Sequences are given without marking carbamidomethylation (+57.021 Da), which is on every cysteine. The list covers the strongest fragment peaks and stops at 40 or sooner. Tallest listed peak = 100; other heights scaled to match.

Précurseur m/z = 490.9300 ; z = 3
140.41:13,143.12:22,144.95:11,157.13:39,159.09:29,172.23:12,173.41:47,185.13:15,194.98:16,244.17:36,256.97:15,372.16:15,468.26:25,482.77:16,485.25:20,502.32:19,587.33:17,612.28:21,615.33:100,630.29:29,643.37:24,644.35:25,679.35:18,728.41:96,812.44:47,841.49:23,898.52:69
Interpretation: LADSWGILFSHPK, 99%
Modified residues: none
Molecular formula: C70H103N17O18
Monoisotopic mass: 1469.7667 Da
Explained intensity: 64%
Bonds covered: 8 of 12
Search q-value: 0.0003
Taxon: Ferrimicrobium acidiphilum
Neutral mass: 1469.768 Da
Fragment ions: 615.33 (y5), 728.41 (y6), 898.52 (y8), 157.13 (a2), 244.17 (y2), 159.09 (imm. W), 630.29 (b6), 468.26 (y4), 841.49 (y7), 612.28 (b6-H2O), 485.25 (precursor-NH3+++), 679.35 (y12++), 185.13 (b2)

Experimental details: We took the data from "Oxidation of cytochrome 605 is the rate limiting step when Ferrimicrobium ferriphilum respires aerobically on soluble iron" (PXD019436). In terms of species, the sample is from Ferrimicrobium acidiphilum DSM 19497. Recorded for this sample: strain: DSM 19497; material: cells. Proteolysis: trypsin. Which instrument and fragmentation? Orbitrap Fusion and HCD.